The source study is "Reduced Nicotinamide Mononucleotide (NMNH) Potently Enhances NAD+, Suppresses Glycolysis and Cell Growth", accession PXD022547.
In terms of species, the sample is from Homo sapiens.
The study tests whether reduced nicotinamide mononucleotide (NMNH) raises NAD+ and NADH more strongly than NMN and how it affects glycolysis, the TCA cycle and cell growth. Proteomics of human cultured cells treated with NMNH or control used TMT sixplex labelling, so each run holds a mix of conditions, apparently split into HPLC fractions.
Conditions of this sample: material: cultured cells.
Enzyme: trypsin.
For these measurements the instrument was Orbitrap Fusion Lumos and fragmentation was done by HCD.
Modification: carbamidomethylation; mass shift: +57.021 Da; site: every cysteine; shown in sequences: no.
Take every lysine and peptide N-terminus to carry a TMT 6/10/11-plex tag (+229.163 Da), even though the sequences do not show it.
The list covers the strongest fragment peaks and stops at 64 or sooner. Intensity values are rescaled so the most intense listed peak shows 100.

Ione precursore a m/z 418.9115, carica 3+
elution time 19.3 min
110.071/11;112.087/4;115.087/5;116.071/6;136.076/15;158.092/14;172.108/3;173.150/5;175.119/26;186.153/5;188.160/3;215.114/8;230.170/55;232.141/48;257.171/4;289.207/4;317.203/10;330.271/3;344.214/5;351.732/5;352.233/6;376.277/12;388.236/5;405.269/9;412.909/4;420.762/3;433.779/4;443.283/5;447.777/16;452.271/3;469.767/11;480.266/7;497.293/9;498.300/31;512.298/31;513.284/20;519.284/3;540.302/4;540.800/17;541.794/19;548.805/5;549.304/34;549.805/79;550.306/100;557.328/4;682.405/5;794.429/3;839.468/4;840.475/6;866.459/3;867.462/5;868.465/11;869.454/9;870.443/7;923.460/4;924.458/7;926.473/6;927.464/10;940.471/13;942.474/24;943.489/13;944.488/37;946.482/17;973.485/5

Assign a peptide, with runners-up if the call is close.
* SYKGEGR	fairly high

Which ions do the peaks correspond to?
112.087 is imm. R-NH3; 136.076 is imm. Y; 158.092 is y1-NH3; 175.119 is y1; 215.114 is y2-NH3; 230.170 is intact tag; 232.141 is y2; 289.207 is a1; 317.203 is b1; 388.236 is y5++; 412.909 is precursor-H2O+++; 447.777 is b4++; 452.271 is a2; 469.767 is y6++; 480.266 is b2; 512.298 is b5++